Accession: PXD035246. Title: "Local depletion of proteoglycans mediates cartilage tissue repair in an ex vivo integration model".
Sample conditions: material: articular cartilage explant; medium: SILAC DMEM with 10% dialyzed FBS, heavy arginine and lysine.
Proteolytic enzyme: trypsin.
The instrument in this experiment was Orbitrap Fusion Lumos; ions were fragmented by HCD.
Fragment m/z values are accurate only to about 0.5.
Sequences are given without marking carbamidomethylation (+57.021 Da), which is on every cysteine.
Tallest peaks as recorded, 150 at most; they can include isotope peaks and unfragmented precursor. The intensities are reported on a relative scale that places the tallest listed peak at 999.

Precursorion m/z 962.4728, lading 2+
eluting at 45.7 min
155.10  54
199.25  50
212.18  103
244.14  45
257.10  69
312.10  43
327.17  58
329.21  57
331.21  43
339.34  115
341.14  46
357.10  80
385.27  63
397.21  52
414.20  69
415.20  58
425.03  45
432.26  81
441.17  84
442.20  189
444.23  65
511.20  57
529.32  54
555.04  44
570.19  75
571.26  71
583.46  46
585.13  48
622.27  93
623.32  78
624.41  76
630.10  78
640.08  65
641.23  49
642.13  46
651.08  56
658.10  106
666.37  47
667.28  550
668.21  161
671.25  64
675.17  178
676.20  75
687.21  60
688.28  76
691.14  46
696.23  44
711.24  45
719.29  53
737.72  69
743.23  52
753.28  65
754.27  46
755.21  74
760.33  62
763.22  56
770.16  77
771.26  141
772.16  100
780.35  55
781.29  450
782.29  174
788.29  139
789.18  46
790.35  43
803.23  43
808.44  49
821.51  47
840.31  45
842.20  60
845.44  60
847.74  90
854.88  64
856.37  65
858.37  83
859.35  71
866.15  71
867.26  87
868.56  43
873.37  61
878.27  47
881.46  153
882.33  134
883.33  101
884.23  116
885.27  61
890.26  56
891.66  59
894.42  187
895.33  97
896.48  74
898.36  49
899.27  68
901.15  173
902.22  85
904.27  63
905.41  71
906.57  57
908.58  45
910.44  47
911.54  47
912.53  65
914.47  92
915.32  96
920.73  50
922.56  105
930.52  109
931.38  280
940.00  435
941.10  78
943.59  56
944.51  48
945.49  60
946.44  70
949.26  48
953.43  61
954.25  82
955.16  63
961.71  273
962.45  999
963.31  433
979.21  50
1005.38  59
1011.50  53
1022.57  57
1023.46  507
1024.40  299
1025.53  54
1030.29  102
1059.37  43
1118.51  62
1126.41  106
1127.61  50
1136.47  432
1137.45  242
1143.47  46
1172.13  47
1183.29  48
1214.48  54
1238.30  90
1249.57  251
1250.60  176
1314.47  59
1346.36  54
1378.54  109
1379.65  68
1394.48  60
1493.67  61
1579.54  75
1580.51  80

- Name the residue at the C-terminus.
  K (lysine).

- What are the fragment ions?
  155.10 (y1+ +K(+8)), 212.18 (y2+ +G), 341.14 (y3+ +E), 442.20 (y4+ +T), 570.19 (y5+ +Q), 667.28 (y6+ +P), 781.29 (y7+ +N), 894.42 (y8+ +I), 1023.46 (y9+ +E), 1136.47 (y10+ +I), 1249.57 (y11+ +L), 675.17 (b6+), 788.29 (b7+ +L), 1143.47 (b10+ +IEI), 1118.51 (y10-H2O+), 658.10 (b6-NH3+), 770.16 (b7-H2O+), 771.26 (b7-NH3+), 1126.41 (b10-NH3+), 953.43 (prec-H2O++), 668.21 (y6+ isotope), 676.20 (b6+ isotope), 782.29 (y7+ isotope), 789.18 (b7+ isotope), 895.33 (y8+ isotope), 1024.40 (y9+ isotope), 1137.45 (y10+ isotope), 1250.60 (y11+ isotope)

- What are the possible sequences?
  DTQSNELIEINPQTEGK(+8)
Confidence: 0.99

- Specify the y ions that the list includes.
  y1, y2, y3, y4, y5, y6, y7, y8, y9, y10 and y11.